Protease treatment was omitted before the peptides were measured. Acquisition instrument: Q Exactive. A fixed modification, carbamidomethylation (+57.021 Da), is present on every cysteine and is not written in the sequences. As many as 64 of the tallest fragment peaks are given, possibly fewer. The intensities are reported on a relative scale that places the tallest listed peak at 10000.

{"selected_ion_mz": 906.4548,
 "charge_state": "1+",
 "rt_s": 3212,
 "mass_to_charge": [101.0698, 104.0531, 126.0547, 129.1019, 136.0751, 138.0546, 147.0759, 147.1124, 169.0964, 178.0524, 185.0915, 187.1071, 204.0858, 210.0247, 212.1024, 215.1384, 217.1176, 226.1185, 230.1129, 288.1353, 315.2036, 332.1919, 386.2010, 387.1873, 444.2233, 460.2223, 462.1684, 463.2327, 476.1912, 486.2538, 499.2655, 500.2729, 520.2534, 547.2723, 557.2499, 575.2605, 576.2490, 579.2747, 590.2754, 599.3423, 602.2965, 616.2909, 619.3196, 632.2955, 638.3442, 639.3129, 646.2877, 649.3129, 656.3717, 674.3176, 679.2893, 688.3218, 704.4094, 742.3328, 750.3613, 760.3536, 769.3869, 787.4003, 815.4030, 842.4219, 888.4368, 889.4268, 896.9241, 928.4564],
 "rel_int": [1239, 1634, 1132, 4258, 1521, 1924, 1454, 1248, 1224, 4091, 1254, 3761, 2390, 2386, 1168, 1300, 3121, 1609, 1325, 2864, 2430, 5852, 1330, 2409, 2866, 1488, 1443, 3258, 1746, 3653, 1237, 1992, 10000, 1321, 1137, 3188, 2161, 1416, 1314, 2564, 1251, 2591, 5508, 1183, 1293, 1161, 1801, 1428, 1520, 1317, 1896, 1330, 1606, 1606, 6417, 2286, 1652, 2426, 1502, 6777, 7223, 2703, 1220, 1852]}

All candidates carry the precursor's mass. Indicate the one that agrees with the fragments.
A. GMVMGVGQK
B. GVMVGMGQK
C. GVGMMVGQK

Result: B, GVMVGMGQK. Matching b and y ions: 8 for A, 11 for B and 7 for C.

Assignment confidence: secure, 99%
Peaks accounted for:
- immonium Q, 101.07
- immonium M, 104.05
- a2, 129.10
- y1, 147.11
- b3, 288.14
- y3, 332.19
- b5, 444.22
- y4, 463.23
- y5, 520.25
- a6, 547.27
- b6-H2O, 557.25
- b6, 575.26
- y6-NH3, 602.30
- y6, 619.32
- b7, 632.30
- b8-H2O, 742.33
- y7, 750.36
- b8, 760.35
- precursor-H2O, 888.44
- precursor-NH3, 889.43